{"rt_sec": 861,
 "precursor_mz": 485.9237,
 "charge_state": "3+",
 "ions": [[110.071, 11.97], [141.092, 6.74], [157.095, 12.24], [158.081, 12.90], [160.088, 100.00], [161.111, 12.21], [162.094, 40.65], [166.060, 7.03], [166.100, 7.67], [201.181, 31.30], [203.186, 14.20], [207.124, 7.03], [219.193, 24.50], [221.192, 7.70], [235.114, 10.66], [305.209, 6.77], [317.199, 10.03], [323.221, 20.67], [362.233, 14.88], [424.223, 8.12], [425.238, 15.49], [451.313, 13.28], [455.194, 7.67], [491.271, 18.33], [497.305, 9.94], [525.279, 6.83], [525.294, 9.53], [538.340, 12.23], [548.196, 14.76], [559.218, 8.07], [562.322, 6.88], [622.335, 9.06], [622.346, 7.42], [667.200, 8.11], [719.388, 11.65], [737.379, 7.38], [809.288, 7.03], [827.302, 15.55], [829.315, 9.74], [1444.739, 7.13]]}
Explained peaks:
622.34,y5
719.39,y6 +P
362.23,b1 +(+304.21)-G
525.29,b2 +Y
622.35,b3 +P
737.38,b4 +D
497.31,a2
110.07,H immonium
305.21,whole tag
Top hit: (+304.21)-GYPDPHNVPR 0.90
Molecular formula: C58[13C]7H98N19[15N]O18; Matched intensity: 15%; Bond coverage: 5 of 9; From protein: Nidogen-1 (Nid1, P10493); Neutral mass: 1454.749 Da; Order not shown by the fragments: H6-R10

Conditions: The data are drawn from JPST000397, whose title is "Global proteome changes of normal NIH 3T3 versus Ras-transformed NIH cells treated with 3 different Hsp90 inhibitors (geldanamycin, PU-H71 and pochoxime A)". The sample under study is from Mus musculus. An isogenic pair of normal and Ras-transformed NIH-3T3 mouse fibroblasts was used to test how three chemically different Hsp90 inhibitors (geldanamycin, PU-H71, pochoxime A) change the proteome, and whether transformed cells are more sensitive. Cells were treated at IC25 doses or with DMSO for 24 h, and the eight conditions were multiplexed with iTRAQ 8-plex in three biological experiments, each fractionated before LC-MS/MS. The sample: material: cultured fibroblast cells; time: 24 h treatment; medium: DMEM with 10% fetal bovine serum; mixed in run: normal NIH-3T3 and Ras-transformed NIH-3T3 cells treated with vehicle (DMSO), geldanamycin, PU-H71 or pochoxime A. The proteins were cleaved with trypsin. Mass spectrometer used: TripleTOF 5600.